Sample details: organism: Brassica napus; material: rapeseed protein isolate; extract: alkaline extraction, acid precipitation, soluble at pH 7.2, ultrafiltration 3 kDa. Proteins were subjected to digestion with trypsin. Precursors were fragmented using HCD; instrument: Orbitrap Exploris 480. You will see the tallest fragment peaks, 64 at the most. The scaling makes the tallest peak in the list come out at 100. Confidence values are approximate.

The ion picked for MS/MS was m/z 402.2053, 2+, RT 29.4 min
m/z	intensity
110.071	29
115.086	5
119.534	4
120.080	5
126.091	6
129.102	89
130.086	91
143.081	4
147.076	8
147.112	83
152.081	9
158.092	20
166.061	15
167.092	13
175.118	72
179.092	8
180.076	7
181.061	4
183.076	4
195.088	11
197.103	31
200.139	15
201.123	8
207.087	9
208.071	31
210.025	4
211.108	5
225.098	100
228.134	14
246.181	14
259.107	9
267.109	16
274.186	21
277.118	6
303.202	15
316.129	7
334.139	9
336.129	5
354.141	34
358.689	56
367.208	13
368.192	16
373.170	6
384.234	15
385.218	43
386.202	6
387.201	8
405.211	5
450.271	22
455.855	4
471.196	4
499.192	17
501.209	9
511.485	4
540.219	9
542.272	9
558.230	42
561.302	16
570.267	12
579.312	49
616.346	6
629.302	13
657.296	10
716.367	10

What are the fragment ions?
147.112  y1 +K
246.181  y2 +V
303.202  y3 +G
450.271  y4 +F
579.312  y5 +E
716.367  y6 +H
358.689  y6^2
225.098  b2 +SH
354.141  b3 +E
501.209  b4 +F
558.230  b5 +G
657.296  b6 +V
129.102  y1-H2O
130.086  y1-NH3
561.302  y5-H2O
207.087  b2-H2O
336.129  b3-H2O
540.219  b5-H2O
197.103  a2
629.302  a6
259.107  int EF-H2O
267.109  int HE
277.118  int EF
316.129  int EFG-H2O
334.139  int EFG
471.196  int HEFG
110.071  imm(H)
120.080  imm(F)

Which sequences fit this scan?
1) SHEFGVK (99%)

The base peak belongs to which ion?
mz=225.098; ion=b2; description=the first 2 residues (SH), charge 1+

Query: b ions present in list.
b2, b3, b4, b5 and b6.